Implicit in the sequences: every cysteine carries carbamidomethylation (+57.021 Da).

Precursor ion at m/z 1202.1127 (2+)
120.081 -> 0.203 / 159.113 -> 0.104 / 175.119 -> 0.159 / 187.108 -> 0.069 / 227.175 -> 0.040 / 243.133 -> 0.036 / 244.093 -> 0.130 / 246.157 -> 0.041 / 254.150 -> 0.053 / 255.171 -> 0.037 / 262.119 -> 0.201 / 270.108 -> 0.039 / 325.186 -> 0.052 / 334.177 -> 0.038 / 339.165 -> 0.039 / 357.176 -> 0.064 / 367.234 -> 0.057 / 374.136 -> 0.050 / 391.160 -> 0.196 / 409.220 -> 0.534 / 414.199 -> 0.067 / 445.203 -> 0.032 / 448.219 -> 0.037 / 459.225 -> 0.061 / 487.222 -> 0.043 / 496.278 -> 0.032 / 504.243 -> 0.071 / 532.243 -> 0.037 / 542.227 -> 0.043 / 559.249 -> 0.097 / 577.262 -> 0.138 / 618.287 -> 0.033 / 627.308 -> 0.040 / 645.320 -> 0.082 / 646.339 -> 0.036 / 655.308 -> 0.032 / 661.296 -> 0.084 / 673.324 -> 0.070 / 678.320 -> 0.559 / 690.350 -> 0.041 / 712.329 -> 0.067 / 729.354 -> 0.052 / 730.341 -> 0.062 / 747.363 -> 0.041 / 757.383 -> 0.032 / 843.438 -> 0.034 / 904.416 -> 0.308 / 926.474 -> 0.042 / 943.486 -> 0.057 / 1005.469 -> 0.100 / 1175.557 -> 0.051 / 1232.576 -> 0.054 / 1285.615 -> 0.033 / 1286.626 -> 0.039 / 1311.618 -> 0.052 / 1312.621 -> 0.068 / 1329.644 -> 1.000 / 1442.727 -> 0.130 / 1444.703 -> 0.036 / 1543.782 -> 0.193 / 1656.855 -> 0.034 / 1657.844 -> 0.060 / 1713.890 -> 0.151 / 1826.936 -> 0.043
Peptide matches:
1) SVFNELGLTLPGGLTPEPGDYAR (prob. 99%)
Molecular formula: C108H167N27O35; Calculated monoisotopic mass: 2402.2118 Da; Precursor error: -0.4 ppm; Share of listed intensity explained: 84%; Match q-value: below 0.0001; Observed mass: 2402.211 Da; Residues whose order the peaks leave open: S1-V2, G13-L14, P16-E17, P18-D20
Assignments: [(1329.644, "y13+"), (678.320, "y6+"), (409.220, "y3+"), (904.416, "y8+"), (120.081, "Imm-F"), (262.119, "int. FN"), (391.160, "int. FNE"), (1543.782, "y15+"), (175.119, "y1+"), (1713.890, "y17+"), (577.262, "b5+"), (1442.727, "y14+"), (244.093, "int. NE"), (159.113, "a2+"), (1005.469, "y9+"), (559.249, "b5-H2O+"), (661.296, "y6-NH3+"), (504.243, "int. FNEL"), (673.324, "b6-NH3+"), (187.108, "b2+"), (1312.621, "y13-NH3+"), (414.199, "int. NELG"), (357.176, "int. NEL"), (730.341, "b7-NH3+"), (943.486, "b9-H2O+"), (1232.576, "y12+"), (1311.618, "y13-H2O+"), (325.186, "int. LPGG"), (729.354, "b7-H2O+"), (1175.557, "y11+"), (1826.936, "y18+"), (747.363, "b7+"), (246.157, "y2+"), (690.350, "b6+"), (270.108, "int. PGD"), (339.165, "int. NEL-H2O"), (334.177, "b3+"), (448.219, "b4+"), (243.133, "int. EL"), (843.438, "b8-NH3+"), (1656.855, "y16+")]

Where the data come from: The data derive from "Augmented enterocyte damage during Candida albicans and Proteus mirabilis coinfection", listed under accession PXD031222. The study covers Candida albicans and Proteus mirabilis HI4320. Experimental condition: strain: HI4320; medium: KBM cell culture medium; treatment: none (unconditioned medium); time: 5 h. Proteins were subjected to digestion with trypsin. Mass spectrometer used: Q Exactive HF.